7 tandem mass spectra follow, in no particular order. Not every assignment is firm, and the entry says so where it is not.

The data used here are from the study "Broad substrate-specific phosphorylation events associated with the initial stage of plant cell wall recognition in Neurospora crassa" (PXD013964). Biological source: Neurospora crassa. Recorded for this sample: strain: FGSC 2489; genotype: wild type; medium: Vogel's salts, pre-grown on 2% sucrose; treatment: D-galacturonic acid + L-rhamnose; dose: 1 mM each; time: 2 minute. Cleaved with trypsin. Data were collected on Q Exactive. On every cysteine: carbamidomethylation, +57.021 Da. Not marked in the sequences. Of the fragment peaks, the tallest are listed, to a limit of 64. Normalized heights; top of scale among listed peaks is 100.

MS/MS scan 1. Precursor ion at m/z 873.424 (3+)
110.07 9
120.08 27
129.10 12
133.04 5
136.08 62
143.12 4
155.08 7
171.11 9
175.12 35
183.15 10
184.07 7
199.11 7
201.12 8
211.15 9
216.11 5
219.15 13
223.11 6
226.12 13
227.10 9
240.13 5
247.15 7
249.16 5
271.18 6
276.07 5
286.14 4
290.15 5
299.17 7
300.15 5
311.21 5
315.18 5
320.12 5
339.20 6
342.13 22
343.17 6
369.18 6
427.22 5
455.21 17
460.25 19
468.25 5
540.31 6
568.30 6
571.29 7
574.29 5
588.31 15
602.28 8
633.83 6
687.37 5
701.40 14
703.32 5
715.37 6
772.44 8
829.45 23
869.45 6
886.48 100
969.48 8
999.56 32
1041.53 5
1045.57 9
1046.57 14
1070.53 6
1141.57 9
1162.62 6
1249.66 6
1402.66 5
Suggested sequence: LPEDLFKDCYSSYLGGALQGIDR via the M+1 peak (prob. 99%)
Share of listed intensity explained: 69%
Source protein: ATP-dependent RNA helicase cyt-19, mitochondrial (cyt-19, Q1K8F7)
Protein's organism: Neurospora crassa
Peak labels: 120.08 -> immonium F | 133.04 -> immonium C(cam) | 136.08 -> immonium Y | 143.12 -> internal LG-CO | 171.11 -> internal LG | 175.12 -> y(1) | 183.15 -> a(2) | 199.11 -> internal PE-CO | 211.15 -> b(2) | 227.10 -> internal PE | 276.07 -> internal DC | 286.14 -> internal GID | 290.15 -> y(2) | 299.17 -> internal LQG | 342.13 -> internal PED | 455.21 -> b(4) | 460.25 -> y(4) | 540.31 -> a(5) | 568.30 -> b(5) | 571.29 -> y(5)-NH3 | 588.31 -> y(5) | 602.28 -> internal PEDLF | 687.37 -> a(6) | 701.40 -> y(6) | 715.37 -> b(6) | 772.44 -> y(7) | 829.45 -> y(8) | 869.45 -> y(9)-NH3 | 886.48 -> y(9) | 999.56 -> y(10) | 1162.62 -> y(11) | 1249.66 -> y(12)

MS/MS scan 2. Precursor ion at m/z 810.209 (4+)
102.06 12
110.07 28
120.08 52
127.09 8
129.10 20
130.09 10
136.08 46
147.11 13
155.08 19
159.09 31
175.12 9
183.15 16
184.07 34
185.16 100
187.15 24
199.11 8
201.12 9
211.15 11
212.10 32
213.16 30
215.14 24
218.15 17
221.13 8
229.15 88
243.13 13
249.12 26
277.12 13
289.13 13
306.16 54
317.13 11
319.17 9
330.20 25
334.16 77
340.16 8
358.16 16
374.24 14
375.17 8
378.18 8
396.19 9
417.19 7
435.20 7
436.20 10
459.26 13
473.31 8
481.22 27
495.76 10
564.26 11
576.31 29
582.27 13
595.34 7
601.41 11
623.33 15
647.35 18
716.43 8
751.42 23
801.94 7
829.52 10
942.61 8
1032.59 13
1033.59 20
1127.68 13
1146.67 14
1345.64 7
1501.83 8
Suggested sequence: VIGPIAFHPLTVLFETPNYGQLLDKVGVAK via the M+1 peak (prob. 90%)
Share of listed intensity explained: 36%
Source protein: Meiotically up-regulated 72 protein (NCU09079, V5IPY0)
Protein's organism: Neurospora crassa
Peak labels: 102.06 -> immonium E | 110.07 -> immonium H | 120.08 -> immonium F | 129.10 -> y(1)-H2O | 130.09 -> y(1)-NH3 | 136.08 -> immonium Y | 147.11 -> y(1) | 185.16 -> a(2) | 201.12 -> y(2)-NH3 | 213.16 -> b(2) | 218.15 -> y(2) | 374.24 -> y(4) | 375.17 -> internal PNY | 473.31 -> y(5) | 601.41 -> y(6) | 716.43 -> y(7) | 751.42 -> y(14)++ | 801.94 -> y(15)++ | 829.52 -> y(8) | 1127.68 -> y(11) | 1146.67 -> b(11) | 1501.83 -> y(14)

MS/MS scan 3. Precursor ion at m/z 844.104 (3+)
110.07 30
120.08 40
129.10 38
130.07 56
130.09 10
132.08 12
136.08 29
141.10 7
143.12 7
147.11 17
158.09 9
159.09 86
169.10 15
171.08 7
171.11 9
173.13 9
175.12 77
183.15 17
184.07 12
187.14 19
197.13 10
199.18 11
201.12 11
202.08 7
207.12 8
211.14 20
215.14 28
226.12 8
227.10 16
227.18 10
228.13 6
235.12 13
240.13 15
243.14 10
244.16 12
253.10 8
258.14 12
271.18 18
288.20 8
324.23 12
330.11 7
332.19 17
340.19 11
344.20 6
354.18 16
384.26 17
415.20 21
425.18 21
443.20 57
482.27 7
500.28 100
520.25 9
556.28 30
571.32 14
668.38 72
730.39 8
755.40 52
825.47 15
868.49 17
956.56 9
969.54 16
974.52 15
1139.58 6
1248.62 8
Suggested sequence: GDLPHPILLDDSTWTLSPAPAGQK via the M+1 peak (prob. 90%)
Share of listed intensity explained: 44%
Source protein: Nuclear movement protein nudC (NCU02588, V5IQG2)
Protein's organism: Neurospora crassa
Peak labels: 110.07 -> immonium H | 129.10 -> y(1)-H2O | 130.09 -> y(1)-NH3 | 147.11 -> y(1) | 159.09 -> immonium W | 226.12 -> internal PAG | 240.13 -> internal APA | 258.14 -> a(3) | 324.23 -> internal PIL | 332.19 -> y(3) | 354.18 -> internal PAGQ | 500.28 -> y(5) | 520.25 -> b(5) | 571.32 -> y(6) | 668.38 -> y(7) | 730.39 -> b(7) | 755.40 -> y(8) | 825.47 -> b(8)-H2O | 868.49 -> y(9) | 956.56 -> b(9) | 969.54 -> y(10)

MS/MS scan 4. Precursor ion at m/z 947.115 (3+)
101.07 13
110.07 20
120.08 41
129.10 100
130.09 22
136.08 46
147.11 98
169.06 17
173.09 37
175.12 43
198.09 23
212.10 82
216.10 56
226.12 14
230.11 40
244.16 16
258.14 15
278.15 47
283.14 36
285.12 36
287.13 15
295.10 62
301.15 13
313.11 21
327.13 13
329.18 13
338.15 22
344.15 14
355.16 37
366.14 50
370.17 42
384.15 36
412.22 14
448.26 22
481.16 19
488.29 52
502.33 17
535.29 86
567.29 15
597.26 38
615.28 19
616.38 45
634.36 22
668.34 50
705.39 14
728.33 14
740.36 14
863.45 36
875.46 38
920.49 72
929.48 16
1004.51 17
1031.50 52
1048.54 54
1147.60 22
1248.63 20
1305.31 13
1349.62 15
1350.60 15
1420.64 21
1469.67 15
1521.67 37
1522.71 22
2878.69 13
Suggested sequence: EGGSANVTTTATNITATEDEGSDKPLMK via the M+1 peak (prob. 80%); EGGSANVTTTATN[Deamidated]ITATEDEGSDKPLMK (prob. 10%)
Source protein: COP9 signalosome complex subunit 6 (csn-6, Q7S8C8)
Protein's organism: Neurospora crassa
Peak labels for the leading candidate: 129.10 -> y(1)-H2O | 130.09 -> y(1)-NH3 | 147.11 -> y(1) | 169.06 -> b(2)-H2O | 216.10 -> a(3) | 278.15 -> y(2) | 287.13 -> internal ATN | 313.11 -> b(4)-H2O | 329.18 -> internal TNI | 384.15 -> b(5)-H2O | 488.29 -> y(4) | 597.26 -> b(7)-H2O | 615.28 -> b(7) | 616.38 -> y(5) | 875.46 -> y(8) | 1004.51 -> y(9) | 1349.62 -> y(12)

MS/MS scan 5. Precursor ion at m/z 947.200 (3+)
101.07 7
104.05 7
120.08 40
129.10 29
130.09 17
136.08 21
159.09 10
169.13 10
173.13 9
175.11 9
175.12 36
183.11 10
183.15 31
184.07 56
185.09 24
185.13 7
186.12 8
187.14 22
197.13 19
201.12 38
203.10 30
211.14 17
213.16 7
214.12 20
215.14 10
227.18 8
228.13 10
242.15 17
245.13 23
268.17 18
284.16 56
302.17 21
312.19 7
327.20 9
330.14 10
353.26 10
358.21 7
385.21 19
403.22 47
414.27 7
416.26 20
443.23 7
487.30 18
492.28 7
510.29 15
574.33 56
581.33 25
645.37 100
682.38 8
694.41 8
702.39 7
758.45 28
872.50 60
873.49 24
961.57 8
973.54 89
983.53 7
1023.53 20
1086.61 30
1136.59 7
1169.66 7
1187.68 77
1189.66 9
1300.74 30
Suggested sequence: TTVTPLGLEALSNQLITLTNIASALQR via the M+1 peak (prob. 50%); TTVTPLGLEALSN[Deamidated]QLITLTNIASALQR (prob. 35%); TTVTPLGLEALSNQ[Deamidated]LITLTNIASALQR (prob. 10%)
Source protein: Transport protein USO1 (NCU03578, Q1K4S8)
Protein's organism: Neurospora crassa
Peak labels for the leading candidate: 101.07 -> immonium Q | 173.13 -> internal TV-CO | 175.11 -> a(2) | 175.12 -> y(1) | 183.11 -> internal TV-H2O | 183.15 -> internal PL-CO | 185.09 -> b(2)-H2O | 185.13 -> internal AL | 187.14 -> internal IT-CO | 197.13 -> internal IT-H2O | 201.12 -> internal TV | 203.10 -> b(2) | 211.14 -> internal PL | 215.14 -> internal IT | 227.18 -> internal LI | 228.13 -> internal NI | 242.15 -> internal QL | 268.17 -> internal PLG | 284.16 -> b(3)-H2O | 302.17 -> b(3) | 312.19 -> internal TPL | 330.14 -> internal SNQ | 385.21 -> b(4)-H2O | 403.22 -> b(4) | 416.26 -> y(3) | 443.23 -> internal LSNQ | 487.30 -> y(4) | 510.29 -> internal PLGLE | 574.33 -> y(5) | 581.33 -> internal PLGLEA | 645.37 -> y(6) | 758.45 -> y(7) | 872.50 -> y(8) | 973.54 -> y(9) | 983.53 -> b(10) | 1086.61 -> y(10) | 1169.66 -> y(11)-H2O | 1187.68 -> y(11)

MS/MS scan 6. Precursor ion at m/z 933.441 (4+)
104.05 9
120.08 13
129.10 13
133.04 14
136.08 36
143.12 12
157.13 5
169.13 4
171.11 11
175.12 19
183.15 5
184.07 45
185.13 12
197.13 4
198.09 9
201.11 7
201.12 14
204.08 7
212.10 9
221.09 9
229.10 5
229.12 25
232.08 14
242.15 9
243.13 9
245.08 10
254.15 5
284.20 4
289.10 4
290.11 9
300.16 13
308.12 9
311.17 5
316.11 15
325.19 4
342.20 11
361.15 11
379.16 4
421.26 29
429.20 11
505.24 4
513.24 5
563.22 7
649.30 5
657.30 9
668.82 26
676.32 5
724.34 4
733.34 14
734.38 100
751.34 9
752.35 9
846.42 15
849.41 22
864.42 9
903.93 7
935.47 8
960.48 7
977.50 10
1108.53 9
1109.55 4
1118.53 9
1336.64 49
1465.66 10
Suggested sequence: YGSAMALGIACAGTGLDEAIDLLEPMMKDPTDFVR via the M+2 peak (prob. 99%)
Share of listed intensity explained: 83%
Source protein: 26S proteasome regulatory subunit RPN2 (rpn-2, Q7S0G3)
Protein's organism: Neurospora crassa
Peak labels: 104.05 -> immonium M | 120.08 -> immonium F | 133.04 -> immonium C(cam) | 136.08 -> immonium Y | 143.12 -> internal LG-CO | 157.13 -> internal AL-CO | 171.11 -> internal LG | 175.12 -> y(1) | 185.13 -> internal AL | 201.11 -> internal PM-CO | 201.12 -> internal LD-CO | 204.08 -> internal AC-CO | 221.09 -> b(2) | 229.10 -> internal PM | 229.12 -> internal LD | 232.08 -> internal AC | 242.15 -> internal ALG | 243.13 -> internal LE | 245.08 -> internal DE | 284.20 -> internal LGI | 289.10 -> internal CAG | 290.11 -> b(3)-H2O | 300.16 -> internal AID | 308.12 -> b(3) | 316.11 -> internal DEA | 342.20 -> internal IDL | 361.15 -> b(4)-H2O | 379.16 -> b(4) | 421.26 -> y(3) | 429.20 -> internal LDEA | 563.22 -> b(6)-H2O | 668.82 -> y(11)++ | 676.32 -> b(7)-H2O | 724.34 -> y(12)-H2O++ | 733.34 -> y(12)++ | 734.38 -> y(6) | 751.34 -> b(8) | 752.35 -> b(8) M+1 | 846.42 -> y(14)++ | 849.41 -> y(7) | 864.42 -> b(9) | 903.93 -> y(15)++ | 935.47 -> b(10) | 960.48 -> y(16)++ | 977.50 -> y(8) | 1108.53 -> y(9) | 1336.64 -> y(11) | 1465.66 -> y(12)

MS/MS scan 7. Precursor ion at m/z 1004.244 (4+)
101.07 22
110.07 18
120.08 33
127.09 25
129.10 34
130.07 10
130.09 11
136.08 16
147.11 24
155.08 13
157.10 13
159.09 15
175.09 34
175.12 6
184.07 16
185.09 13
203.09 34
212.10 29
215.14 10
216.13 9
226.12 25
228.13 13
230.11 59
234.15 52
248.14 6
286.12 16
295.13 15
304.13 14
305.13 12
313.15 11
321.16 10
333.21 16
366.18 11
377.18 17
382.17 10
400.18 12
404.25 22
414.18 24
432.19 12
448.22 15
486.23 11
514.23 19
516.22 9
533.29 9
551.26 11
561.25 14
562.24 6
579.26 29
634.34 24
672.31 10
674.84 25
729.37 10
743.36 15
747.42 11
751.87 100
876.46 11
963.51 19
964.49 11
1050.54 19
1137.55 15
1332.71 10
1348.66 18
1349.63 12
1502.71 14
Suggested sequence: AMTQFPSPQFDLALHLLSPSQSNPGPNSSSELTEAVSK via the M+1 peak (prob. 60%); AMTQFPSPQFDLALHLLSPSQSN[Deamidated]PGPNSSSELTEAVSK (prob. 20%)
Peak labels for the leading candidate: 101.07 -> immonium Q | 110.07 -> immonium H | 120.08 -> immonium F | 127.09 -> internal PG-CO | 129.10 -> y(1)-H2O | 130.09 -> y(1)-NH3 | 147.11 -> y(1) | 155.08 -> internal PG | 157.10 -> internal PS-CO | 175.09 -> a(2) | 185.09 -> internal PS | 203.09 -> b(2) | 212.10 -> internal NP | 215.14 -> internal LT | 216.13 -> y(2)-H2O | 226.12 -> internal PQ | 230.11 -> internal TQ | 234.15 -> y(2) | 286.12 -> b(3)-H2O | 304.13 -> b(3) | 313.15 -> internal SPQ | 333.21 -> y(3) | 366.18 -> internal NPGP | 377.18 -> internal TQF | 400.18 -> internal SPSQ | 404.25 -> y(4) | 414.18 -> b(4)-H2O | 432.19 -> b(4) | 514.23 -> internal PSQSN | 533.29 -> y(5) | 551.26 -> a(5) | 561.25 -> b(5)-H2O | 562.24 -> b(5)-NH3 | 579.26 -> b(5) | 634.34 -> y(6) | 674.84 -> y(13)++ | 743.36 -> y(15)-NH3++ | 747.42 -> y(7) | 751.87 -> y(15)++ | 876.46 -> y(8) | 963.51 -> y(9) | 1050.54 -> y(10) | 1348.66 -> y(13)